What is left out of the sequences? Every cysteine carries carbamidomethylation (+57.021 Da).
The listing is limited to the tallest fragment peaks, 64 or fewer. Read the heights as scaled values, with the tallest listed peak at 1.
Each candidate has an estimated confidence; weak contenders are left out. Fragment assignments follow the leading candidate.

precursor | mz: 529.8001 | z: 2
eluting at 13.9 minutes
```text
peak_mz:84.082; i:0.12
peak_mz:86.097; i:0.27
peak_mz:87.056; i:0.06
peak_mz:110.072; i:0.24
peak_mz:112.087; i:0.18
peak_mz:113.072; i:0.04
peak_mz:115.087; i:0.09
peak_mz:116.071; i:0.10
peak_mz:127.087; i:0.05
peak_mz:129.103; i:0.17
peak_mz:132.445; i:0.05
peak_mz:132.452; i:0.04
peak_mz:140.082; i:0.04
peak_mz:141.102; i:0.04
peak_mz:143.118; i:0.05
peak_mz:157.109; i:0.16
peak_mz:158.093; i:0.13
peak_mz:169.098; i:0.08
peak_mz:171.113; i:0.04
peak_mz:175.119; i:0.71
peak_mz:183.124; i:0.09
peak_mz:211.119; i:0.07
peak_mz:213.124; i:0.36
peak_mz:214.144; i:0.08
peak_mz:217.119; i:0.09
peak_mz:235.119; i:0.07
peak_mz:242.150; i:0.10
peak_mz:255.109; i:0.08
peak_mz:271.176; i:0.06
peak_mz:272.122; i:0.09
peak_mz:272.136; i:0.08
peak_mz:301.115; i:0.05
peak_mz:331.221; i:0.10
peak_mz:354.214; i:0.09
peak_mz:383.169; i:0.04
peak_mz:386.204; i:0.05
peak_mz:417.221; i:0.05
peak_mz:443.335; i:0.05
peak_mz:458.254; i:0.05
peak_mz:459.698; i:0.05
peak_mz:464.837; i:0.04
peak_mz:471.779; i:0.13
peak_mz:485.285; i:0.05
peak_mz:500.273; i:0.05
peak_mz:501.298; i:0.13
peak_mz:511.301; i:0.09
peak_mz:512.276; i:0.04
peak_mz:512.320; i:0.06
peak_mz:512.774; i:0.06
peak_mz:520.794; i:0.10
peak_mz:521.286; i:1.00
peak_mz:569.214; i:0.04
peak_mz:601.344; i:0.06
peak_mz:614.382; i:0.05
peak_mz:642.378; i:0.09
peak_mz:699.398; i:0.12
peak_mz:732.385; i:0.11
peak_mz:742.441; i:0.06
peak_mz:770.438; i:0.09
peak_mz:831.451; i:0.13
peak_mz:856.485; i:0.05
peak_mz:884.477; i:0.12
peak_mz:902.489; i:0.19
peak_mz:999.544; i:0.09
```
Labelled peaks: 86.097 -> immonium L/I, 87.056 -> immonium N, 112.087 -> immonium R-NH3, 143.118 -> int AV-CO, 157.109 -> y1-H2O, 158.093 -> y1-NH3, 171.113 -> int AV, 175.119 -> y1, 211.119 -> b2-NH3, 242.150 -> int ALG, 272.136 -> y2-NH3, 417.221 -> y4, 458.254 -> b4, 520.794 -> parent-H2O++, 521.286 -> parent-NH3++, 601.344 -> y6, 614.382 -> a6, 642.378 -> b6, 699.398 -> b7, 732.385 -> y7, 742.441 -> a8, 770.438 -> b8, 831.451 -> y8, 856.485 -> a9, 884.477 -> b9, 902.489 -> y9
Sequence: RAVMALGANR, secure, 99%
Modifications: none
Formula: C43H79N17O12S
Precursor mass error: +3.9 ppm
Share of listed intensity explained: 56%
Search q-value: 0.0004
Precursor neutral mass: 1057.586 Da
Order taken from the database: A5-L6

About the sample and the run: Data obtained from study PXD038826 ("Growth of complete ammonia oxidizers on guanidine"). Sample source (organism): Candidatus Nitrospira inopinata. The proteins had been digested by trypsin. Instrument and fragmentation method: Q Exactive HF, HCD.